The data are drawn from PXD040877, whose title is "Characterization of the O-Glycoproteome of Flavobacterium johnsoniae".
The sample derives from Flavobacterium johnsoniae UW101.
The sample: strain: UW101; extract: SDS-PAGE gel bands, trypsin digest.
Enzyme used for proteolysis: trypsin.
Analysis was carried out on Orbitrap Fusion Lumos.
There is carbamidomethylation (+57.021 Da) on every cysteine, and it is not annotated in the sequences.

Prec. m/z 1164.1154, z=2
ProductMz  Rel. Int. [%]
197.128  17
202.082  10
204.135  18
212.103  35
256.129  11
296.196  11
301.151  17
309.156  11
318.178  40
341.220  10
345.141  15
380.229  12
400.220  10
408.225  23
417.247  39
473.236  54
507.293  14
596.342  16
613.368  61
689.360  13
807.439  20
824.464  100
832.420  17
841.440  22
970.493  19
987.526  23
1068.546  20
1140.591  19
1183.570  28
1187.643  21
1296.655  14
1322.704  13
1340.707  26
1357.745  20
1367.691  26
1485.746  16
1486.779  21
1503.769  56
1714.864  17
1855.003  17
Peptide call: KTQDPTGIEGLSLYPNPVVNGK 90%
Chemical formula: C103H167N27O34; Calculated monoisotopic mass: 2326.2169 Da; Precursor error: -0.3 ppm; Share of listed intensity explained: 82%; Cleavages seen: 10 of 21; Source protein: Secretion system C-terminal sorting domain-containing protein (Fjoh_0547, A5FMH8); Location: 30-51; Organism: Flavobacterium johnsoniae; Cleavage: one end was not made by the enzyme; Stretches of unproven order: K1-D4, P5-I8, G10-L11, S12-L13, P15-N16, P17-V18, G21-K22
Identified fragments: y8 (824.464); y6 (613.368); b14 (1503.769); b4 (473.236); y3 (318.178); y4 (417.247); int. PN (212.103); b13 (1340.707); int. PNPV (408.225); y9 (987.526); b8 (841.440); y11 (1187.643); y14 (1486.779); y13 (1357.745); y8-NH3 (807.439); b9 (970.493); b11 (1140.591); y2 (204.135); int. PV (197.128); y3-NH3 (301.151); y18 (1855.003); b16 (1714.864); y6-NH3 (596.342); int. TQD (345.141); int. PNPVV (507.293); b13-H2O (1322.704); int. PNP (309.156); int. PTG (256.129); int. PVV (296.196); y4-NH3 (400.220)